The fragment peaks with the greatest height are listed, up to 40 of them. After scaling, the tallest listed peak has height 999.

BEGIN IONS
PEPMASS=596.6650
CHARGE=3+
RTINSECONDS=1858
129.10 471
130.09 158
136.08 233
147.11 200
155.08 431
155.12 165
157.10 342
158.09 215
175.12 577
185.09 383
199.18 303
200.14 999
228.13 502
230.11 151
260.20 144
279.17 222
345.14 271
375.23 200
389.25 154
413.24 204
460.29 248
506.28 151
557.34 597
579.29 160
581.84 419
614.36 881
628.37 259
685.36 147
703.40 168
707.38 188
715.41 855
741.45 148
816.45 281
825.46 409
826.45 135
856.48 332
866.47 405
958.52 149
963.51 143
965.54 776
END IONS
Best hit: KVRPGTADFTTGPALTR
Confidence: 0.99
Other possibilities: none
Mods: none; Formula: C78H130N24O24; Explained intensity: 38%; Backbone bonds with an ion: 8 of 16; Order not fixed by the main ion series: K1-D8, L15-T16
Peak annotations:
  158.09 y1-NH3+
  175.12 y1+
  230.11 internal GTA
  279.17 y5++
  345.14 internal GTAD
  389.25 y3+
  413.24 b8++
  460.29 y4+
  557.34 y5+
  614.36 y6+
  715.41 y7+
  816.45 y8+
  825.46 b8+

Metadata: Sampled organism(s): Streptomyces peucetius subsp. caesius. Digest: trypsin. Instrument = Q Exactive HF; fragmentation = HCD.